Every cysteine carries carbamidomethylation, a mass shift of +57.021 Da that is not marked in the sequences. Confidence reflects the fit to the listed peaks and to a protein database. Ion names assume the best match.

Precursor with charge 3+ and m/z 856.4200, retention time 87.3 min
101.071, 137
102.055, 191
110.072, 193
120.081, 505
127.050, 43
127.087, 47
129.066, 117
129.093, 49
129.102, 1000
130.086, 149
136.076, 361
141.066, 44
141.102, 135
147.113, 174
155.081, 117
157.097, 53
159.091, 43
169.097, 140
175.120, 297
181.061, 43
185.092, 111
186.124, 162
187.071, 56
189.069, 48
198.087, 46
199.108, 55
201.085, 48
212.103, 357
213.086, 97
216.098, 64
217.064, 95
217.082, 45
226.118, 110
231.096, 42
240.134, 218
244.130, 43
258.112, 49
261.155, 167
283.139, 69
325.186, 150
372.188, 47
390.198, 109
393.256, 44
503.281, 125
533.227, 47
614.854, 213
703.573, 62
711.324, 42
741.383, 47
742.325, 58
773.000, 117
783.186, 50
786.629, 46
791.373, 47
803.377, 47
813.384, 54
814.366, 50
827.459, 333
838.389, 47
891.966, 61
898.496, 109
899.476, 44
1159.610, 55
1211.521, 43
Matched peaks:
y1	147.113
y2	261.155
y3	390.198
y4	503.281
y7	827.459
y8	898.496
y11	1159.610
y1-H2O	129.102
y1-NH3	130.086
y2-NH3	244.130
y3-H2O	372.188
b2-H2O	240.134
a1	102.055
int. APN	283.139
int. PNI	325.186
imm F	120.081
imm Y	136.076
Candidates, best first:
1. EKYGKDATNVGDEGGFAPNILENK via the M+1 peak (prob. 0.90)
Modified residues: none
Theoretical neutral mass: 2565.2347 Da
Matched intensity: 49%
Bond coverage: 7 of 23
From protein: Alpha-enolase (ENO1, P06733)
Protein positions: 198-221
Taxon: Homo sapiens
Observed mass: 2566.238 Da (M+1 peak)

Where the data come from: The material is from Homo sapiens. The sample: material: peripheral blood mononuclear cells; treatment: inflammatory stimulation; extract: cytoplasmic protein fraction; method: Q Exactive, shotgun LC-MS/MS. Proteins were cut into peptides with trypsin. Fragmentation technique: HCD.